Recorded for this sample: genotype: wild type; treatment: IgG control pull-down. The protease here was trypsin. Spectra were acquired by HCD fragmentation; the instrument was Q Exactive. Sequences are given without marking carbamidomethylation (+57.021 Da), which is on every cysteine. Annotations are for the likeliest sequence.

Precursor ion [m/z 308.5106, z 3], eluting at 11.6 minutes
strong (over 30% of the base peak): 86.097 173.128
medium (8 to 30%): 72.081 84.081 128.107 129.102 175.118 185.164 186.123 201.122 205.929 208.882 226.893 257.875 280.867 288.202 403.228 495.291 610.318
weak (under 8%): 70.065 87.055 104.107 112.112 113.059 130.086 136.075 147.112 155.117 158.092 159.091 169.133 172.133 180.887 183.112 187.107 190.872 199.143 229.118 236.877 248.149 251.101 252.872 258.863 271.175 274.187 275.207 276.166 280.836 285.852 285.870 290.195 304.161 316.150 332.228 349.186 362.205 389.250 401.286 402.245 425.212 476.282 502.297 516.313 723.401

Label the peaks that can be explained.
y1 = 147.112 | y2 = 275.207 | y3 = 332.228 | y4 = 495.291 | y4++ = 248.149 | y5 = 610.318 | y6 = 723.401 | y6++ = 362.205 | b2 = 201.122 | y1-H2O = 129.102 | y1-NH3 = 130.086 | b2-H2O = 183.112 | a2 = 173.128 | int GK = 186.123 | int LD = 229.118 | int SLD = 316.150 | int YGK = 349.186 | immonium K-NH3 = 84.081 | immonium L/I = 86.097 | immonium Y = 136.075

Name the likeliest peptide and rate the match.
LSLDYGKK
Confidence: 99%

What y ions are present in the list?
y1, y2, y3, y4, y5 and y6.

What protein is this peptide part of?
Tubulin alpha-8 chain (Tuba8, Q9JJZ2), residues 157 to 164.